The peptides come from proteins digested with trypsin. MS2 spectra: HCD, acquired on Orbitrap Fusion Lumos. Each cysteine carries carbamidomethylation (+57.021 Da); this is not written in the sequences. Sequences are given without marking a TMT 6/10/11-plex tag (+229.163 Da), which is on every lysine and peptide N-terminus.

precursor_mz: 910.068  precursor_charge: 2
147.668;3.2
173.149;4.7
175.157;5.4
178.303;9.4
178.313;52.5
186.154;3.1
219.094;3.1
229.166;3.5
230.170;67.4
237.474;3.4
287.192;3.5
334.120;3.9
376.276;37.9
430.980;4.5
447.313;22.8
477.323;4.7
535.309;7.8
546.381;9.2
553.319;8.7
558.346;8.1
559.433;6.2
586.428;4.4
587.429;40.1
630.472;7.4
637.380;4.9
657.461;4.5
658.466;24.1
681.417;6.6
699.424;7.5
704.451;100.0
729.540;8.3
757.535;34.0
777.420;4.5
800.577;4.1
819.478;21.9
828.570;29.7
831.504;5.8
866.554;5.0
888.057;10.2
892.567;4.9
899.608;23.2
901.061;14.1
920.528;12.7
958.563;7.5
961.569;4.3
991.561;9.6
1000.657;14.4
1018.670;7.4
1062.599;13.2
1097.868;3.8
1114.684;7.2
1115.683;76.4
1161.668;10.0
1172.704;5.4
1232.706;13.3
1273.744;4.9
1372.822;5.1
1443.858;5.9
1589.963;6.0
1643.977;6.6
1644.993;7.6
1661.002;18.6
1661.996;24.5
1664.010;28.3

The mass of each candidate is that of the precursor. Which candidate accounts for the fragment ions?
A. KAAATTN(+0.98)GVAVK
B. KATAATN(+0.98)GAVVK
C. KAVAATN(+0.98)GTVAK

C
Matches among the b and y ions: 9 for A, 6 for B and 23 for C.

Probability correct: 99%
Assignments:
704.451 → y5
1115.683 → b7
230.170 → intact tag
587.429 → b1
376.276 → y1
757.535 → b3
828.570 → b4
658.466 → b2
899.608 → b5
447.313 → y2
819.478 → y6
1000.657 → b6
901.061 → parent-H2O++
1232.706 → y11
1062.599 → y9
920.528 → y7
1161.668 → y10
991.561 → y8
546.381 → y3
729.540 → a3
558.346 → b7++
630.472 → a2
559.433 → a1
1443.858 → b11
1172.704 → b8
1372.822 → b10
637.380 → b9++
1273.744 → b9
800.577 → a4